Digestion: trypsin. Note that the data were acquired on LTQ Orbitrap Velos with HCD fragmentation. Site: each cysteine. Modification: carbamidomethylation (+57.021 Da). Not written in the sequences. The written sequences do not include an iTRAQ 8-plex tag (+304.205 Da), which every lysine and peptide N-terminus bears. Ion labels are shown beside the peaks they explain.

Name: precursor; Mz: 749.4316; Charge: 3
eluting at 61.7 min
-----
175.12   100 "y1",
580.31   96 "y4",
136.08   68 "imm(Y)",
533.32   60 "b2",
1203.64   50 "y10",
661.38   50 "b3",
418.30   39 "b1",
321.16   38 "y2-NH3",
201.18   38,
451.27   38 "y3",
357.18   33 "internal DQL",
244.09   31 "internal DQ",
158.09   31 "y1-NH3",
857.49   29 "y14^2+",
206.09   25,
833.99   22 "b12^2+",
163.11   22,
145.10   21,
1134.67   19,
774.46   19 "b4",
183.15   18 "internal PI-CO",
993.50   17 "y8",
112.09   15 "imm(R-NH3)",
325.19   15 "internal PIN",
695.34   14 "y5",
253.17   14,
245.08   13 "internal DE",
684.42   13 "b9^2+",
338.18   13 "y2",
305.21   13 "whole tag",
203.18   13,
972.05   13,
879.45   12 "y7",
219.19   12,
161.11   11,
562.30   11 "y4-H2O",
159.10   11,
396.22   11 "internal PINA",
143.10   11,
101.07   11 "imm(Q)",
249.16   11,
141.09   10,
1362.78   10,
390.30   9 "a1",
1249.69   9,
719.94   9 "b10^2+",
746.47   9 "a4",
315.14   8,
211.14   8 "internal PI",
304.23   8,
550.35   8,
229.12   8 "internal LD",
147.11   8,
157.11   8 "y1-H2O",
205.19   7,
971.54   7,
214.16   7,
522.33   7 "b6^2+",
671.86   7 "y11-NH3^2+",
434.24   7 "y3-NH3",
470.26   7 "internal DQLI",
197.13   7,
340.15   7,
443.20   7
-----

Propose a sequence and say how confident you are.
{"IDQLIRPINALDELYR": 0.99}

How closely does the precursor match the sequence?
The calculated m/z equals 749.4319; accordingly, the error equals -0.3 ppm.